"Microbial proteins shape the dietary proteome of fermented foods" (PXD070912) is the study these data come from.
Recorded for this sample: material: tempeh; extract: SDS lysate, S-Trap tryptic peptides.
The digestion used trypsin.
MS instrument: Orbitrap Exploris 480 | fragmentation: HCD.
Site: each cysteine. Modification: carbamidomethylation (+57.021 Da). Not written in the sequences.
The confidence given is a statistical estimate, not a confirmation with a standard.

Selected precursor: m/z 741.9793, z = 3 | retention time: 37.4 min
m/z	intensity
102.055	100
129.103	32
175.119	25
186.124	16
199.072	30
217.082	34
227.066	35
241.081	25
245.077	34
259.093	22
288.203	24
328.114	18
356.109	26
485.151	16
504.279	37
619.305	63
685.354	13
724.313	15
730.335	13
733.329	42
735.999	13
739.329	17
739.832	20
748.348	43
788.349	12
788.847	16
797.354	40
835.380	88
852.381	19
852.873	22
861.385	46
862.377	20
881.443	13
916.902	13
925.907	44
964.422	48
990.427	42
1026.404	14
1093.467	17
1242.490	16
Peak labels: 175.119 y1+ +R, 288.203 y2+ +L, 504.279 y4+ +SE, 619.305 y5+ +D, 748.348 y6+ +E, 835.380 y7+ +S, 964.422 y8+ +E, 1093.467 y9+ +E, 733.329 y12++ +RES, 797.354 y13++ +Q, 861.385 y14++ +Q, 925.907 y15++ +E, 990.427 y16++ +E, 245.077 b2+ +ED, 730.335 y6-H2O+, 724.313 y12-H2O++, 788.349 y13-H2O++, 788.847 y13-NH3++, 852.381 y14-H2O++, 852.873 y14-NH3++, 916.902 y15-H2O++, 227.066 b2-H2O+, 356.109 b3-H2O+, 485.151 b4-H2O+, 1242.490 b10-H2O+, 102.055 a1+, 217.082 a2+, 241.081 internal-EE-H2O, 259.093 internal-EE
Match: EDEEQQRESEESEDSELR - 0.99
Mods: none | Mass error: +5.1 ppm | Matched intensity: 82% | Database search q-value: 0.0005 | Measured neutral mass: 2222.916 Da